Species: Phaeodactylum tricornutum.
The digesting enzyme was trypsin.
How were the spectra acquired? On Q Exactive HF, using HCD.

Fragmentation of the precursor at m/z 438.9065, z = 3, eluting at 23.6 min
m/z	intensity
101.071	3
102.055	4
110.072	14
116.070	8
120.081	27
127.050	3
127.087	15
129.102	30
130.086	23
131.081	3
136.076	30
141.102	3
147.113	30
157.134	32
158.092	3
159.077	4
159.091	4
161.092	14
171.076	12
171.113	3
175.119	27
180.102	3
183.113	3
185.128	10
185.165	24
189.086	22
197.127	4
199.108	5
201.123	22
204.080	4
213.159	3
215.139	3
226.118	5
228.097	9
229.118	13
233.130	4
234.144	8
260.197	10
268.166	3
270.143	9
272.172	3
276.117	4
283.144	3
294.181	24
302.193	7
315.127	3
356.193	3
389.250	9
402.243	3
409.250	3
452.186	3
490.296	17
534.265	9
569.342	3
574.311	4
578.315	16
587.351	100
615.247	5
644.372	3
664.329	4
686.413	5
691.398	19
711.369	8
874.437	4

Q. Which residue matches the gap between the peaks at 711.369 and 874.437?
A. A difference of 163.068 is observed; it matches tyrosine (Y), residue mass 163.063.

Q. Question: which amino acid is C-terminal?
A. K, that is, lysine.

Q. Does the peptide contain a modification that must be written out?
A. No modifications to list.

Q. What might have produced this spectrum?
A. IVEVYHDQAIK
Confidence: confident

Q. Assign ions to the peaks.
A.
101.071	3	imm Q
102.055	4	imm E
110.072	14	imm H
116.070	8	?
120.081	27	?
127.050	3	?
127.087	15	?
129.102	30	y1-H2O
130.086	23	y1-NH3
131.081	3	?
136.076	30	imm Y
141.102	3	?
147.113	30	y1
157.134	32	?
158.092	3	?
159.077	4	?
159.091	4	?
161.092	14	?
171.076	12	?
171.113	3	?
175.119	27	?
180.102	3	?
183.113	3	?
185.128	10	?
185.165	24	a2
189.086	22	?
197.127	4	?
199.108	5	?
201.123	22	?
204.080	4	?
213.159	3	b2
215.139	3	?
226.118	5	?
228.097	9	?
229.118	13	?
233.130	4	?
234.144	8	?
260.197	10	y2
268.166	3	?
270.143	9	?
272.172	3	?
276.117	4	?
283.144	3	?
294.181	24	?
302.193	7	?
315.127	3	internal DQA
356.193	3	y6^2
389.250	9	?
402.243	3	?
409.250	3	?
452.186	3	internal HDQA
490.296	17	?
534.265	9	?
569.342	3	?
574.311	4	y5
578.315	16	?
587.351	100	?
615.247	5	?
644.372	3	?
664.329	4	?
686.413	5	?
691.398	19	?
711.369	8	y6
874.437	4	y7
Probable co-eluting peptide: TSVPTLTR, charge 2, m/z 437.75; its peaks: y1 175.119, b2 189.086, y3 389.250, y4 490.296, y5 587.351, y6 686.413